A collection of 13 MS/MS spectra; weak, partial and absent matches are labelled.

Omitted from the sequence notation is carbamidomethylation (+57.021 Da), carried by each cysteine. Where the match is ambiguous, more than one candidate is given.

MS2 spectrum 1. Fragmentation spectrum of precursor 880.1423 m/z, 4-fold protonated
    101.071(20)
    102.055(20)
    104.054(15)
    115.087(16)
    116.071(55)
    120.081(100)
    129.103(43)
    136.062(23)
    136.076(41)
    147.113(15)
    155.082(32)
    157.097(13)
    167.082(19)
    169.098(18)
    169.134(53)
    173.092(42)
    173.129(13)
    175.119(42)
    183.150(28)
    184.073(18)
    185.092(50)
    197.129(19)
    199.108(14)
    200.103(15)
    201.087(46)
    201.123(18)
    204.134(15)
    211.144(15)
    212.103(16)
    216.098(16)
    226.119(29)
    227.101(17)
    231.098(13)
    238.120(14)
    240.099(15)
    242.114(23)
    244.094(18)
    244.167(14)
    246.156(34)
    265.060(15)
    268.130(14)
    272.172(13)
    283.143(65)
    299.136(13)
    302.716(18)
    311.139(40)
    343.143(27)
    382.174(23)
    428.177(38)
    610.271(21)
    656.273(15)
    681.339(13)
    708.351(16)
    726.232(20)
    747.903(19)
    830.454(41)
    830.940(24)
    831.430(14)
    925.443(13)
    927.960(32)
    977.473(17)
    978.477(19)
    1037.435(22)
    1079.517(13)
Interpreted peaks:
- y1, 116.071
- b2, 311.139
- b3, 382.174
- b9, 925.443
- y2-98, 185.092
- y2-18, 265.060
- b10-18, 978.477
- b11-18, 1079.517
- a2, 283.143
- internal-GAA, 200.103
- internal-PSG, 242.114
- internal-GGE, 244.094
- internal-PSGG, 299.136
- internal-PMN, 343.143
- internal-PSGGE, 428.177
- imm. Q, 101.071
- imm. E, 102.055
- imm. M, 104.054
- imm. F, 120.081
- imm. Y, 136.076
Top hit: YFATTAAAQATGPLMGAATEAGNPVPSGGEPMNTS[+79.9663]P with an M+2 precursor
Estimated confidence: 0.50
Other possibilities: YFATTAAAQATGPLMGAATEAGNPVPS[+79.9663]GGEPMNTSP with an M+2 precursor, 0.05; something else, 0.45
The doubt is over which residue is modified.

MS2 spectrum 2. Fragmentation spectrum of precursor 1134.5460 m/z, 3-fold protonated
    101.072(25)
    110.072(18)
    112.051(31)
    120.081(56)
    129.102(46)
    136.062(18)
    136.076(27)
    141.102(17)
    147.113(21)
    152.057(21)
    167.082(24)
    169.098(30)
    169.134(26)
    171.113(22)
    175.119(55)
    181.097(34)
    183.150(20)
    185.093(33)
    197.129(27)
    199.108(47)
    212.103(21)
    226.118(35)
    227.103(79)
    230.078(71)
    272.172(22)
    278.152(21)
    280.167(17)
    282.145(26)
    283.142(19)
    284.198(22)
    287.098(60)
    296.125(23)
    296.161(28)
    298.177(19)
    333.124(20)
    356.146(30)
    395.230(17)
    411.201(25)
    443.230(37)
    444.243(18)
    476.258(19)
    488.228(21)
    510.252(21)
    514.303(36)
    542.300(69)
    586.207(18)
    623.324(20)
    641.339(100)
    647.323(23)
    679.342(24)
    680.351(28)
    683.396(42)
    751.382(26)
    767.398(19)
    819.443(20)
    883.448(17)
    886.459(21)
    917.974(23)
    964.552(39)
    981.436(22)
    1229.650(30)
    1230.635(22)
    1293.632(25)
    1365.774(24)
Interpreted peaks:
- y1, 175.119
- y12, 1293.632
- y12^2, 647.323
- b2, 171.113
- b3, 284.198
- b7, 542.300
- a7, 514.303
- imm. Q, 101.072
- imm. H, 110.072
Top hit: IGLGGGSGHGRAQSATTSGPN[+0.9840]GVSGLPRPGS[+79.9663]GM[+15.9949]GLR with an M+1 precursor
Estimated confidence: 0.20
Other possibilities: IGLGGGSGHGRAQSATTSGPNGVSGLPRPGS[+79.9663]GM[+15.9949]GLR with an M+2 precursor, 0.10; IGLGGGS[+79.9663]GHGRAQSATTSGPNGVSGLPRPGSGM[+15.9949]GLR with an M+2 precursor, 0.05; something else, 0.65

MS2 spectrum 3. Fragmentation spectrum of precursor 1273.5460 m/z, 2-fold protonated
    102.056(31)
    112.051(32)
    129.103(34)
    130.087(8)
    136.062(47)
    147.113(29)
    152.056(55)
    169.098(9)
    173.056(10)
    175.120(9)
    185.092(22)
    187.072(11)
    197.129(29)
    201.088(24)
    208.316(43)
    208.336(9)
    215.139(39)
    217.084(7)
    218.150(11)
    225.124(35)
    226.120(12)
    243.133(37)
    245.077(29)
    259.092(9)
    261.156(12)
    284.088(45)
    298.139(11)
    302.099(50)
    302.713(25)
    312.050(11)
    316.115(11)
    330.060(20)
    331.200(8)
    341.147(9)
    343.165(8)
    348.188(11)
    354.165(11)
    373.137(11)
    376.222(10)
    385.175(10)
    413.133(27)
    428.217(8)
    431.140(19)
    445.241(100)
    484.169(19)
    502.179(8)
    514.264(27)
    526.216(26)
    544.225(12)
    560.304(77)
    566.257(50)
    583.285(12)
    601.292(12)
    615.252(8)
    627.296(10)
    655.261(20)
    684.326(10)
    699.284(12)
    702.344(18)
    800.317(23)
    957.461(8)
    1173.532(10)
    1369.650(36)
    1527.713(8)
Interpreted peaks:
- y1, 147.113
- y2, 261.156
- y3, 348.188
- y4, 445.241
- y7, 800.317
- b2, 243.133
- b5, 544.225
- y1-18, 129.103
- y1-17, 130.087
- y4-17, 428.217
- y5-98, 514.264
- y6-98, 601.292
- y7-98, 702.344
- b2-18, 225.124
- b3-18, 354.165
- b5-18, 526.216
- b6-18, 655.261
- a1, 102.056
- a2, 215.139
- internal-EGD-18, 284.088
- internal-EGD, 302.099
- internal-DEA, 316.115
- internal-GDEA, 373.137
- internal-EGDE, 431.140
Top hit: ELEGDEAGTGTPVDTSSVTSS[+79.9663]PSNK with an M+1 precursor
Estimated confidence: 0.90
Modifications: phosphorylation on S21
Matched intensity: 45%
Protein: Translocation protein (NCU02681, Q7SH48)

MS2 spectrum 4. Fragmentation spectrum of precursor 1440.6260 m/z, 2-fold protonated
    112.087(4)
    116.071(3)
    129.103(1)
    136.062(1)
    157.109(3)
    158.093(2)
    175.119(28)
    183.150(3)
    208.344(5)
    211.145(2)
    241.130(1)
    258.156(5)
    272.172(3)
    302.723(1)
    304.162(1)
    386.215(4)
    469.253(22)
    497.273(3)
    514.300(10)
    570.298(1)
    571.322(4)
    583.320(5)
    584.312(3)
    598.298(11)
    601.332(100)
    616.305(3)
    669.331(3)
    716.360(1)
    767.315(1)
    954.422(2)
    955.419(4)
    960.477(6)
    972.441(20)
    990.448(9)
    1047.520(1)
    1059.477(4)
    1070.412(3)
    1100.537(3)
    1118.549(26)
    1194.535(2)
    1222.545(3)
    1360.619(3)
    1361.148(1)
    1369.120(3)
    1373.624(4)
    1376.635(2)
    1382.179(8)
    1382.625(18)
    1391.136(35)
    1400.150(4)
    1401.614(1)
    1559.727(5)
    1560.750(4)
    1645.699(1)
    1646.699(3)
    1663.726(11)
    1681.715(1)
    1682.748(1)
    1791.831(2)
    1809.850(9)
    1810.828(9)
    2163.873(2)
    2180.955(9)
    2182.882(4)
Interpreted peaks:
- y1, 175.119
- y2, 304.162
- y4, 514.300
- y5, 601.332
- y6, 716.360
- y8, 960.477
- y9, 1047.520
- y10, 1118.549
- y15, 1559.727
- y17, 1809.850
- b2, 258.156
- b3, 386.215
- b6, 767.315
- b9, 1070.412
- b15, 1646.699
- b20, 2163.873
- y1-18, 157.109
- y1-17, 158.093
- y4-17, 497.273
- y5-18, 583.320
- y5-17, 584.312
- y10-18, 1100.537
- y17-18, 1791.831
- y18-17^2, 954.422
- b2-17, 241.130
- b4-98, 469.253
- b5-98, 598.298
- b6-98, 669.331
- b9-98, 972.441
- b10-98, 1059.477
- b11-98, 1222.545
- b16-98, 1663.726
- b21-98, 2180.955
- precursor-98^2, 1391.136
- internal-PL-28, 183.150
- internal-PL, 211.145
- imm. R-17, 112.087
Top hit: RTQT[+79.9663]EATSDSYPGTADASPFDSPLER with an M+1 precursor
Estimated confidence: 0.90
Modifications: phosphorylation on T4
Matched intensity: 78%
Protein: Delta-12 fatty acid desaturase (ods, Q7S463)

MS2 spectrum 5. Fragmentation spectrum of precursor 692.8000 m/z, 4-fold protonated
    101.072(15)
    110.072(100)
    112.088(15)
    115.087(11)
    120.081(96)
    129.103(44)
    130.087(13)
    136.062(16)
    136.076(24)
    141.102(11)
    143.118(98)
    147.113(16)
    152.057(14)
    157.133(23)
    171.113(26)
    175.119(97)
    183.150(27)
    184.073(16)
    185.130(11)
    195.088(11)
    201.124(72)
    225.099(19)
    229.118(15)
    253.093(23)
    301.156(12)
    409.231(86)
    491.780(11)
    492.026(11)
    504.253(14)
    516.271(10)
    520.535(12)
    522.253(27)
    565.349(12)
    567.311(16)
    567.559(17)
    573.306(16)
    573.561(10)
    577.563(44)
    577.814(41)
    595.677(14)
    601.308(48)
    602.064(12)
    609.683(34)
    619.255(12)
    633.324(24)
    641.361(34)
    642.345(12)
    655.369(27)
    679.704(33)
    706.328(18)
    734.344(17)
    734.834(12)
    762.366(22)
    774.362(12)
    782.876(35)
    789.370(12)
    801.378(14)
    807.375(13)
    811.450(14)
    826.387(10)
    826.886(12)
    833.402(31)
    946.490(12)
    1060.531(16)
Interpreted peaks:
- y1, 175.119
- y3, 409.231
- y5, 633.324
- y6, 762.366
- y7, 833.402
- y8, 946.490
- y9, 1060.531
- b2, 171.113
- y9-17^2, 522.253
- y14-98^2, 734.344
- y15-98^2, 782.876
- y16-98^2, 826.387
- b8-98, 706.328
- b9-98, 807.375
- b11-98^2, 504.253
- a2, 143.118
- imm. Q, 101.072
- imm. H, 110.072
- imm. R-17, 112.088
- y16-98^2 M+1, 826.886
Top hit: GLGSS[+79.9663]HGQTLSPGGS[+79.9663]SHNLAESHPHR with an M+1 precursor
Estimated confidence: 0.25
Other possibilities: GLGS[+79.9663]SHGQTLSPGGS[+79.9663]SHNLAESHPHR with an M+1 precursor, 0.25; GLGSS[+79.9663]HGQTLSPGGSS[+79.9663]HNLAESHPHR with an M+1 precursor, 0.20; GLGS[+79.9663]SHGQTLSPGGSS[+79.9663]HNLAESHPHR with an M+1 precursor, 0.15; something else, 0.15
The doubt is over which residue is modified.
Protein: MHD domain-containing protein (NCU04427, Q7RZ47)

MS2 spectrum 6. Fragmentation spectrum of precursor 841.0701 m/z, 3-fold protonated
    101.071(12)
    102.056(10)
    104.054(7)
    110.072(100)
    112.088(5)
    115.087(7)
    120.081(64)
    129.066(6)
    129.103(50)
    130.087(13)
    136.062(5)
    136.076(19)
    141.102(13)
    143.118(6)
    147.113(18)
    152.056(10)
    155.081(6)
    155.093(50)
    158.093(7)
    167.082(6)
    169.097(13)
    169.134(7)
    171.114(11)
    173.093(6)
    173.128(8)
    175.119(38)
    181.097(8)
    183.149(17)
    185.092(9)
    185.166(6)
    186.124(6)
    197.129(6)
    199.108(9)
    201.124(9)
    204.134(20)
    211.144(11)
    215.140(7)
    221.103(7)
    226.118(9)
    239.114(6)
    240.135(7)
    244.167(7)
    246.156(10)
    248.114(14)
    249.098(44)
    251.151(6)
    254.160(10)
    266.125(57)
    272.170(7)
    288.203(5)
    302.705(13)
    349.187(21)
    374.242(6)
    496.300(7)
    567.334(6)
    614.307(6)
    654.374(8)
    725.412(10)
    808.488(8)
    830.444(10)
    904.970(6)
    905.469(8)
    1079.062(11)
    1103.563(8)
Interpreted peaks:
- y1, 147.113
- y2, 204.134
- y4, 374.242
- y18^2, 904.970
- b2, 266.125
- y1-18, 129.103
- y1-17, 130.087
- y2-18, 186.124
- y22-98^2, 1079.062
- b2-18, 248.114
- b2-17, 249.098
- b6-98, 614.307
- imm. Q, 101.071
- imm. E, 102.056
- imm. H, 110.072
- imm. R-17, 112.088
- y18^2 M+1, 905.469
Top hit: HQPPAT[+79.9663]PGREHTSALQDTAAAVGK with an M+1 precursor
Estimated confidence: 0.45
Other possibilities: HQPPATPGREHTS[+79.9663]ALQDTAAAVGK with an M+1 precursor, 0.05; something else, 0.50
The doubt is over which residue is modified.

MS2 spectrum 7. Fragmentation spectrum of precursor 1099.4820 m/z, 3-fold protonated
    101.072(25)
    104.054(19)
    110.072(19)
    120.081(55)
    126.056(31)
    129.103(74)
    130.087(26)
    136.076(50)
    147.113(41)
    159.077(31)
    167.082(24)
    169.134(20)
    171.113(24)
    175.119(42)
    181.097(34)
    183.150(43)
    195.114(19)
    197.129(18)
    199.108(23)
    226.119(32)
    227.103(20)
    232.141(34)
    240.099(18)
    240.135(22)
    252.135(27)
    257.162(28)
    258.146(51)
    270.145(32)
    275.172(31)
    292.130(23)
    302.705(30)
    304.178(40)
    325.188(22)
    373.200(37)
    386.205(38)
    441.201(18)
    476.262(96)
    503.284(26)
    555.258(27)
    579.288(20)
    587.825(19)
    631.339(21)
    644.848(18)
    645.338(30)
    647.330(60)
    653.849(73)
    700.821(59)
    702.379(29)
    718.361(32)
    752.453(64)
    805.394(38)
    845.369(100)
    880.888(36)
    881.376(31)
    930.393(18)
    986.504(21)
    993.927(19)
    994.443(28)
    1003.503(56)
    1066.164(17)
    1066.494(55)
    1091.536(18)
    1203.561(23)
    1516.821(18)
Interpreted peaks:
- y1, 147.113
- y2, 275.172
- y4, 503.284
- y5, 631.339
- b2, 304.178
- y1-18, 129.103
- y1-17, 130.087
- y2-18, 257.162
- y2-17, 258.146
- y3-18, 386.205
- b3-98, 373.200
- b11-98^2, 700.821
- b14-98^2, 845.369
- b15-98^2, 880.888
- b17-98^2, 993.927
- precursor-98^3, 1066.164
- internal-PEVD, 441.201
- imm. Q, 101.072
- imm. F, 120.081
- imm. Y, 136.076
- precursor-98^3 M+1, 1066.494
Top hit: RFS[+79.9663]WERPSEQDSSDAPEVDTTYQVEQK with an M+2 precursor
Estimated confidence: 0.70
Other possibilities: RFSWERPS[+79.9663]EQDSSDAPEVDTTYQVEQK with an M+2 precursor, 0.15
The doubt is over which residue is modified.
Protein: Uncharacterized protein (NCU01908, Q7SH98)

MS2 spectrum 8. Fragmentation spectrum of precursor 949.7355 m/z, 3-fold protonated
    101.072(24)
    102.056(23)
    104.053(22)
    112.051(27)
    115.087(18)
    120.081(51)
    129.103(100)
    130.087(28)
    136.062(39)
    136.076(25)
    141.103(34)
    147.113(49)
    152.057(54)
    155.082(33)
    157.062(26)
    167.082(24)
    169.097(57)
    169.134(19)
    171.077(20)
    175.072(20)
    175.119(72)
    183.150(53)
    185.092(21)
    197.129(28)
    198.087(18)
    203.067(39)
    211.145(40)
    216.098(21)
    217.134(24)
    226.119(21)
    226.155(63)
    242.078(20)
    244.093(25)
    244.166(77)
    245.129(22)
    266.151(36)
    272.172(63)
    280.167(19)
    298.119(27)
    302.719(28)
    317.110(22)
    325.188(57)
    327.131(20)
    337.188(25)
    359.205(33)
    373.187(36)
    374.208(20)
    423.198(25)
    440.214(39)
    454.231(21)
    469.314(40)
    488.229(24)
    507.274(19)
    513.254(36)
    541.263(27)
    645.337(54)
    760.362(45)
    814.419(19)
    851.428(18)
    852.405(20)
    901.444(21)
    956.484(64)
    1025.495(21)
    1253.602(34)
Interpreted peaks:
- y1, 175.119
- y2, 272.172
- y3, 359.205
- y5^2, 266.151
- y6, 645.337
- y7, 760.362
- y9, 956.484
- y10-98, 1025.495
- y10-98^2, 513.254
- y12-98, 1253.602
- b2-64, 171.077
- internal-PLN, 325.188
- internal-PFQ, 373.187
- internal-PLNTD, 541.263
- imm. Q, 101.072
- imm. M, 104.053
- imm. F, 120.081
Top hit: M[+15.9949]SPLNTDSSPFQSSPMS[+79.9663]PVDNATSPR with an M+1 precursor
Estimated confidence: 0.40
Other possibilities: M[+15.9949]SPLN[+0.9840]TDSSPFQSSPMS[+79.9663]PVDNATSPR, 0.25; MSPLNTDSSPFQSSPM[+15.9949]S[+79.9663]PVDNATSPR with an M+1 precursor, 0.15; M[+15.9949]SPLNTDSSPFQ[+0.9840]SSPMS[+79.9663]PVDNATSPR, 0.10
Protein: GTP binding protein (bud4, U9W4W6)

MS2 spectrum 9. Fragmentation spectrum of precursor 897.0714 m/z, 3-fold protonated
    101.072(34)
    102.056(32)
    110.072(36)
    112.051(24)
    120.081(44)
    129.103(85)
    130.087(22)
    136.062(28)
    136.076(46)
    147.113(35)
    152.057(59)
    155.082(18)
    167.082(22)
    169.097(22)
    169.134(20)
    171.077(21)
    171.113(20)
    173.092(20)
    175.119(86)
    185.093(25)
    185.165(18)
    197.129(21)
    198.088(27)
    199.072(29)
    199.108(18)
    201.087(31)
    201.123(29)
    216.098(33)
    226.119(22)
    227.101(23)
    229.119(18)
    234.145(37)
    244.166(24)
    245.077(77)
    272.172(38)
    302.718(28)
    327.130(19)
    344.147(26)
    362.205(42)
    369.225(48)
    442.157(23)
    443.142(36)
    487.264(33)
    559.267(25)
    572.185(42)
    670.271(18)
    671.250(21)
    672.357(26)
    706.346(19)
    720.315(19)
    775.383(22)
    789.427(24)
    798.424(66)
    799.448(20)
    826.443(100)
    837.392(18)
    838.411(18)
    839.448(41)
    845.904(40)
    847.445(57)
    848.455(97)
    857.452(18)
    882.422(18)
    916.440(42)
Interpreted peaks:
- y1, 147.113
- y2, 234.145
- y4, 362.205
- y7, 720.315
- y9, 916.440
- b2, 216.098
- y1-18, 129.103
- y1-17, 130.087
- y4-17^2, 173.092
- y16-98^2, 845.904
- b2-18, 198.088
- b2-17, 199.072
- b3-18, 327.130
- b4-18, 442.157
- b4-17, 443.142
- b5-17, 572.185
- b6-18, 670.271
- b6-17, 671.250
- b8-18, 882.422
- a1, 101.072
- internal-DEV, 344.147
- imm. E, 102.056
- imm. H, 110.072
Top hit: QSEDEVLVPETQHIS[+79.9663]PVNEDGASK with an M+1 precursor
Estimated confidence: 0.85
Other possibilities: something else, 0.15
Modifications: phosphorylation on S15
Matched intensity: 34%
Protein: DUF7357 domain-containing protein (NCU07187, V5ILS4)

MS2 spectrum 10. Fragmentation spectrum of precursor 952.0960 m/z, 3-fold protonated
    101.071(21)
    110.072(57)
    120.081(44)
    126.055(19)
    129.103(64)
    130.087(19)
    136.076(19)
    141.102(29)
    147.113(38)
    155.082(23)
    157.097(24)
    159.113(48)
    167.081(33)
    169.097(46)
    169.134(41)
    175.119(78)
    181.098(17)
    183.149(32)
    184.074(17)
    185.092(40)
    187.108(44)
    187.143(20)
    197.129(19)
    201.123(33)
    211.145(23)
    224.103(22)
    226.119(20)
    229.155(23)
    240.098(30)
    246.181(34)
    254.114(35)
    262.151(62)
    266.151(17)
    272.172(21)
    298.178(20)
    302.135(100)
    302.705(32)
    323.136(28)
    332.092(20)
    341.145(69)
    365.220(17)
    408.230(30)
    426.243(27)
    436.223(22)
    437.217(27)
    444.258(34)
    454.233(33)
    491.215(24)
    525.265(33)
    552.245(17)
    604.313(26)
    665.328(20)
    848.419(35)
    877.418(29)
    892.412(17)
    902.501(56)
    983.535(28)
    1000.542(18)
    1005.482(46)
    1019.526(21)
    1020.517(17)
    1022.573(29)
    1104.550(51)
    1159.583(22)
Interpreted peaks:
- y1, 175.119
- y3, 437.217
- y4, 552.245
- y5, 665.328
- y9, 1019.526
- b2, 187.108
- b3, 302.135
- y7-17, 848.419
- y11-98, 1159.583
- b2-18, 169.097
- a2, 159.113
- internal-LPS, 298.178
- internal-LDFD, 491.215
- imm. F, 120.081
Top hit: SVDLPSSATSVTS[+79.9663]PSVAS[+79.9663]PGSILDFDR with an M+2 precursor
Estimated confidence: 0.25
Other possibilities: SVDLPS[+79.9663]SATSVTSPSVAS[+79.9663]PGSILDFDR with an M+2 precursor, 0.15; SVDLPSSATSVTSPS[+79.9663]VAS[+79.9663]PGSILDFDR with an M+2 precursor, 0.10; SVDLPSSATS[+79.9663]VTSPSVAS[+79.9663]PGSILDFDR with an M+2 precursor, 0.10; something else, 0.40
The doubt is over which residue is modified.

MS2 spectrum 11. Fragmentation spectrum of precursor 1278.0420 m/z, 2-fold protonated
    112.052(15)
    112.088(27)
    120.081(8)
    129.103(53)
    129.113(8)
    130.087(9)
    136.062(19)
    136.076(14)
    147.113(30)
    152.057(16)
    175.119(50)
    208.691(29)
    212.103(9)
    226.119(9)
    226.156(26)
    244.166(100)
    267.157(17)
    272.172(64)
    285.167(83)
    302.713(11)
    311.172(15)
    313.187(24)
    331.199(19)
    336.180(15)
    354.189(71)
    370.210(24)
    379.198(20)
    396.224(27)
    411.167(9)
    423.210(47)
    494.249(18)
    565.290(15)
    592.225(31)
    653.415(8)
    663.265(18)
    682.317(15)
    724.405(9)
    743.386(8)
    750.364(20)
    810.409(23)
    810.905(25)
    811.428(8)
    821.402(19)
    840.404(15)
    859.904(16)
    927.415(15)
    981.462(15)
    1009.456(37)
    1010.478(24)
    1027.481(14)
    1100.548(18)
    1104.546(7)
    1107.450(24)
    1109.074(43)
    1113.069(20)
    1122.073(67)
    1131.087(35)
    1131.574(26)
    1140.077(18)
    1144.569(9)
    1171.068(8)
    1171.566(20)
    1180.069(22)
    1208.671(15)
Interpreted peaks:
- y1, 147.113
- y2, 244.166
- y3, 411.167
- y6, 682.317
- y9, 927.415
- b2, 285.167
- y1-18, 129.103
- y1-17, 130.087
- y2-18, 226.156
- y3-98, 313.187
- b2-18, 267.157
- b3-98, 354.189
- b5-98, 592.225
- b6-98, 663.265
- b11-98, 1107.450
- a1, 129.113
- internal-PVN, 311.172
- imm. R-17, 112.088
Top hit: RQS[+79.9663]S[+79.9663]AAGQAGMPVNLSGTGLTS[+79.9663]PK
Estimated confidence: 0.55
Other possibilities: RQS[+79.9663]S[+79.9663]AAGQAGMPVNLSGTGLT[+79.9663]SPK, 0.15; something else, 0.30
The doubt is over which residue is modified.

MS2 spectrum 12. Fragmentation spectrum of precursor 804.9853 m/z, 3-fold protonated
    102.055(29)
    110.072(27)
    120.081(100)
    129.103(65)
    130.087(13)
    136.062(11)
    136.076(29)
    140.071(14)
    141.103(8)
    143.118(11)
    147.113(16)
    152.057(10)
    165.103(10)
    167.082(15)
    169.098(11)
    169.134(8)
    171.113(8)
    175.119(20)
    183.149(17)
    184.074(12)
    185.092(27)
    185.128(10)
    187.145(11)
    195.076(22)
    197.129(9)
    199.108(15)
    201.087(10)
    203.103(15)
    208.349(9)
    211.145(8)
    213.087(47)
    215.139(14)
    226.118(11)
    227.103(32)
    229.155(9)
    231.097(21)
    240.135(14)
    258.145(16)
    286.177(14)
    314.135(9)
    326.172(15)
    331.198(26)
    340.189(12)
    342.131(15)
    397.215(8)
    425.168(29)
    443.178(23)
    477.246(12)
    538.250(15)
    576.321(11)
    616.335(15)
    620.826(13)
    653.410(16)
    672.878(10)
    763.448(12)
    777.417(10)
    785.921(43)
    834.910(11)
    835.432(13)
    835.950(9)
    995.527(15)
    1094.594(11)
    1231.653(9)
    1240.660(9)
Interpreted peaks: -
Top hit: no confident match

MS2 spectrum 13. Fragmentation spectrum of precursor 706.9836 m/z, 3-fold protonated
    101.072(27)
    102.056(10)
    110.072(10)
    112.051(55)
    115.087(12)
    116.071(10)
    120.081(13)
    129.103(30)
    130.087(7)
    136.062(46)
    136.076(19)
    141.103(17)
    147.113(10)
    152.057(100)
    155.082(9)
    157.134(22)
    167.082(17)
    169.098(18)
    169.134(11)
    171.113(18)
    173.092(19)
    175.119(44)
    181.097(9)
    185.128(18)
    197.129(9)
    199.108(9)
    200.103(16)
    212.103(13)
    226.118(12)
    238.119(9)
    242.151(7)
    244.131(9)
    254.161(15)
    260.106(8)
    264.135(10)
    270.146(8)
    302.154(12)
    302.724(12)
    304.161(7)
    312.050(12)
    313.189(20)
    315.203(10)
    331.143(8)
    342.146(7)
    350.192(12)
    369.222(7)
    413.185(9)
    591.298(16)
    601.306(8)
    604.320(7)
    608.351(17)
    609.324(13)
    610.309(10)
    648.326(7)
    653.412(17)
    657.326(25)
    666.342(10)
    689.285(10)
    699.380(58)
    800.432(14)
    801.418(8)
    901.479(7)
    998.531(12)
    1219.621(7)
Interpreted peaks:
- y1, 175.119
- y2, 304.161
- y6, 699.380
- y6^2, 350.192
- y7, 800.432
- y8, 901.479
- y9, 998.531
- b2, 185.128
- b3, 313.189
- a2, 157.134
- internal-VAA, 242.151
- internal-MVA, 302.154
- internal-AQM, 331.143
- imm. Q, 101.072
- imm. E, 102.056
Top hit: IAQMVAASS[+79.9663]T[+79.9663]PTTPNALER with an M+1 precursor
Estimated confidence: 0.40
Other possibilities: IAQMVAAS[+79.9663]ST[+79.9663]PTTPNALER with an M+1 precursor, 0.30; IAQMVAAS[+79.9663]S[+79.9663]TPTTPNALER with an M+1 precursor, 0.15
The doubt is over which residue is modified.
Protein: Uncharacterized protein (NCU01908, Q7SH98)

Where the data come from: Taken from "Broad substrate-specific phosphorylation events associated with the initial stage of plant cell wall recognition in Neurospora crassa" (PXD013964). The sample was taken from Neurospora crassa. Proteins were subjected to digestion with trypsin. Source instrument: Q Exactive.